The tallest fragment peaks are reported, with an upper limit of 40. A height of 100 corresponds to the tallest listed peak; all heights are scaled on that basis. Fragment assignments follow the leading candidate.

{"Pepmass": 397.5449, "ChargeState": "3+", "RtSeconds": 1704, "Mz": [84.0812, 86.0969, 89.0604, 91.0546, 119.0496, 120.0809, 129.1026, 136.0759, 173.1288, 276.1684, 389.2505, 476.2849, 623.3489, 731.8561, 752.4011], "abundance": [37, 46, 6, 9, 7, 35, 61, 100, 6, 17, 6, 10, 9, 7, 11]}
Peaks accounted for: 276.1684 y2; 389.2505 y3; 476.2849 y4; 623.3489 y5; 752.4011 y6; 84.0812 immonium K-NH3; 86.0969 immonium L/I; 120.0809 immonium F; 136.0759 immonium Y
Best candidate: YFKEFSLTR
Match confidence: 99%
PTMs: none
Precursor error: -0.2 ppm
Explained intensity: 74%
Bond coverage: 5 of 8
Order not fixed by the main ion series: Y1-K3, T8-R9

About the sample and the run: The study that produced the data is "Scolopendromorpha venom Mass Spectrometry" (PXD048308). About 5 ug whole venom digested with an all-in-one trypsin kit, spiked with digested E. coli standard proteins; nanoLC C18 60 min gradient, Q Exactive HF data-dependent top-20 HCD, positive mode. Sample conditions: organism: Hemiscolopendra marginata; material: whole venom; extract: tryptic digest with spiked E. coli protein standards. Enzyme used for proteolysis: trypsin. Spectra from Q Exactive HF.